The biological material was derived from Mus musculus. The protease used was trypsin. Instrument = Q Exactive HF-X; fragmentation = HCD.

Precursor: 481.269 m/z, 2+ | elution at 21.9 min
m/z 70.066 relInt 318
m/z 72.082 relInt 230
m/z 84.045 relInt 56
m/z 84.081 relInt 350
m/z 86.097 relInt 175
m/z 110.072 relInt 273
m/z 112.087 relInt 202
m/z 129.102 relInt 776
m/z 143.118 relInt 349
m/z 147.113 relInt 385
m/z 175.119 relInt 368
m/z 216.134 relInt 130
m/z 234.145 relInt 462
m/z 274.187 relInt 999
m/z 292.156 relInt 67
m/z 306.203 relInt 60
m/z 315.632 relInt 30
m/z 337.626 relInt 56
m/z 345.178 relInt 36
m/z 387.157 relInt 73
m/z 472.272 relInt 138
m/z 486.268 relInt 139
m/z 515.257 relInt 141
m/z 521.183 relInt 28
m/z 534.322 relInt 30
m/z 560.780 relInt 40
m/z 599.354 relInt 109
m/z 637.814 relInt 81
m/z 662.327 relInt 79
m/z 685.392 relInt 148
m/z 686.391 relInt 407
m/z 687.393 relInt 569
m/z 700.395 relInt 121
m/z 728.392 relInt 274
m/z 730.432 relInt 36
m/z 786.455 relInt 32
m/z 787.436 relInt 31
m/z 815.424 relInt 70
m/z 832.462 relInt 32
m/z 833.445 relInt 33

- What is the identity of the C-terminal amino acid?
  K = lysine.

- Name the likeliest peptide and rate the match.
  RLSELESK
Posterior probability: 0.95
Alternative assignments: none found

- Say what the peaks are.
  - immonium E-18, 84.045
- immonium K-17, 84.081
- immonium L/I, 86.097
- immonium R-17, 112.087
- y1-18, 129.102
- y1, 147.113
- y2-18, 216.134
- y2, 234.145
- y3-18, 345.178
- b4, 486.268
- b5, 599.354
- a6, 700.395
- b6, 728.392
- a7, 787.436
- b7, 815.424